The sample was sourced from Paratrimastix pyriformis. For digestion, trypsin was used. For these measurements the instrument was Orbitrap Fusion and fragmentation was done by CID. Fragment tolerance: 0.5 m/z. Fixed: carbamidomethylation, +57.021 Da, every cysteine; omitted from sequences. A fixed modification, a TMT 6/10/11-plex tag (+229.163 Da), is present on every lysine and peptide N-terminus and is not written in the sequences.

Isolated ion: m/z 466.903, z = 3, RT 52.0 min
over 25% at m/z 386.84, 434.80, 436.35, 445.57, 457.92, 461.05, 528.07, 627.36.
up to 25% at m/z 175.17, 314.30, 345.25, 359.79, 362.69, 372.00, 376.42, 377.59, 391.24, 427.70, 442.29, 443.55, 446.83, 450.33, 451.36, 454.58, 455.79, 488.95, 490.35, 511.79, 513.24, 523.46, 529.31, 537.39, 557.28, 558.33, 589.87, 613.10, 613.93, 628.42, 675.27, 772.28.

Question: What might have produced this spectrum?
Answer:
#1 DPANPFHSER (firm)

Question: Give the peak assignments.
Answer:
175.17 → y1
391.24 → y3
675.27 → y5
386.84 → y6²⁺
528.07 → y9²⁺
345.25 → b1
442.29 → b2
513.24 → b3
627.36 → b4
362.69 → b5²⁺
436.35 → b6²⁺
613.10 → b9²⁺
434.80 → y7-H2O²⁺
461.05 → precursor-H2O³⁺
628.42 → b4 M+1

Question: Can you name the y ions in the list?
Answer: y1, y3, y5, y6 and y9.

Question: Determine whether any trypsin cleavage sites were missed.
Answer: No.

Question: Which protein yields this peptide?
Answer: Uncharacterized protein (PAPYR_1529, A0ABQ8UYL8), residues 307 to 316.

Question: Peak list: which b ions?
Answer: b1, b2, b3, b4, b5, b6 and b9.